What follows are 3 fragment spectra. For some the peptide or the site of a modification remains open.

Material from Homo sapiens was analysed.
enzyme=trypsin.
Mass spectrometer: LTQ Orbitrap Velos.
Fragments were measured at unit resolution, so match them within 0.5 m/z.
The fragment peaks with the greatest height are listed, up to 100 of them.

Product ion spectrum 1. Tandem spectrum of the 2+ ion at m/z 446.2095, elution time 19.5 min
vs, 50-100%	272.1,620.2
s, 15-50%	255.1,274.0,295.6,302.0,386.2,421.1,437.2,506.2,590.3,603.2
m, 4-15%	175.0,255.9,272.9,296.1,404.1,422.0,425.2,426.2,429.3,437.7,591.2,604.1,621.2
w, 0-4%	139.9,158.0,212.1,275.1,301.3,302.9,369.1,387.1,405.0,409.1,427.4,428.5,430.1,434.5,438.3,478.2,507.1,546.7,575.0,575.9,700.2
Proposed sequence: RDM[Oxidation]GGSPR, 65%; RDMGGSP[Oxidation]R, 10%
These differ only in where the modification sits.
Fragment ions under the best match: 175.0 [y1]; 255.1 [b2-NH3 or y2-NH3]; 272.1 [y2 or b2]; 437.2 [prec-H2O^2]; 603.2 [b6-NH3 or y6-NH3]; 620.2 [y6]; 621.2 [y6+i]

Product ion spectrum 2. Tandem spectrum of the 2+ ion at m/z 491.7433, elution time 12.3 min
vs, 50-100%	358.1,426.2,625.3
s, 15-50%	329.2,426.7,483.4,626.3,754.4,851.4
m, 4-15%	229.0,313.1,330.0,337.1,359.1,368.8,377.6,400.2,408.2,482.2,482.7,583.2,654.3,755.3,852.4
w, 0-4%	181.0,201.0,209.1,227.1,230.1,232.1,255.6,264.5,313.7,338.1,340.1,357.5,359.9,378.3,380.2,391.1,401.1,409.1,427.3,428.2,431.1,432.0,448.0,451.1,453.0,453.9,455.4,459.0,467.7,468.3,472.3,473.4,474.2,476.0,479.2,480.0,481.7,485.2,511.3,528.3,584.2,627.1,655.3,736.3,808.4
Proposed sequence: MPEAGPAPGR, 75%
Fragment ions: 201.0 [a2]; 229.0 [b2]; 313.1 [y7^2]; 329.2 [y3]; 358.1 [b3]; 359.1 [b3+i]; 377.6 [y8^2]; 400.2 [y4]; 426.2 [y9^2]; 482.7 [prec-H2O^2]; 583.2 [b6]; 584.2 [b6+i]; 625.3 [y7]; 626.3 [y7+i]; 654.3 [b7]; 655.3 [b7+i]; 736.3 [y8-H2O]; 754.4 [y8]; 755.3 [y8+i]; 851.4 [y9]; 852.4 [y9+i]

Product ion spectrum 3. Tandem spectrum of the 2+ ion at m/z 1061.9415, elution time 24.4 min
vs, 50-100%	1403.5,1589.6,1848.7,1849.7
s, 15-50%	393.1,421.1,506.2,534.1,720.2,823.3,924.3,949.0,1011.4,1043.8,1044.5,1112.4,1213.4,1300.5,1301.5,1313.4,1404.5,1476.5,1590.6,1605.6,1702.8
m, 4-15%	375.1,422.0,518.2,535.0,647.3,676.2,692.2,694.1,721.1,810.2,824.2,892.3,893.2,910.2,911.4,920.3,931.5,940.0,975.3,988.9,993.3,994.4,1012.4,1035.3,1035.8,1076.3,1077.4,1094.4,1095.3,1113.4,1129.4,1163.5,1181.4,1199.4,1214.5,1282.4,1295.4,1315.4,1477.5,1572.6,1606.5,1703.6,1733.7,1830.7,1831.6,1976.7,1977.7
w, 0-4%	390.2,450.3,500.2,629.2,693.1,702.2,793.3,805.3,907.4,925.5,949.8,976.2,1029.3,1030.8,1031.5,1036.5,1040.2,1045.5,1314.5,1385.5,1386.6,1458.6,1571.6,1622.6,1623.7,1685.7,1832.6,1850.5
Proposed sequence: [Gln->pyro-Glu]-QDGHLWCSTTSNYEQDQK, 99%
Calculated monoisotopic mass: 2121.8698 Da; Backbone bonds with an ion: 15 of 17; Protein's organism: Homo sapiens
Fragment ions: 390.2 [y3]; 393.1 [a4]; 421.1 [b4]; 422.0 [b4+i]; 500.2 [y4-H2O]; 506.2 [a5]; 518.2 [y4]; 534.1 [b5]; 535.0 [b5+i]; 629.2 [y5-H2O]; 647.3 [y5]; 692.2 [a6]; 720.2 [b6]; 721.1 [b6+i]; 793.3 [y6-NH3]; 805.3 [b7-H2O]; 810.2 [y6]; 823.3 [b7]; 824.2 [b7+i]; 892.3 [b8-H2O]; 910.2 [b8]; 920.3 [y15^2]; 924.3 [y7]; 925.5 [y7+i]; 949.0 [y16^2]; 993.3 [b9-H2O]; 1011.4 [y8 or b9]; 1094.4 [b10-H2O]; 1112.4 [y9]; 1113.4 [y9+i]; 1181.4 [b11-H2O]; 1199.4 [b11]; 1213.4 [y10]; 1214.5 [y10+i]; 1282.4 [y11-H2O]; 1295.4 [b12-H2O]; 1300.5 [y11]; 1301.5 [y11+i]; 1313.4 [b12]; 1314.5 [b12+i]; 1385.5 [y12-H2O]; 1386.6 [y12-NH3]; 1403.5 [y12]; 1404.5 [y12+i]; 1458.6 [b13-H2O]; 1476.5 [b13]; 1477.5 [b13+i]; 1571.6 [y13-H2O]; 1572.6 [y13-NH3]; 1589.6 [y13]; 1590.6 [y13+i]; 1605.6 [b14]; 1606.5 [b14+i]; 1685.7 [y14-NH3]; 1702.8 [y14]; 1703.6 [y14+i]; 1733.7 [b15]; 1830.7 [b16-H2O]; 1848.7 [b16]; 1849.7 [b16+i]; 1976.7 [b17]; 1977.7 [b17+i]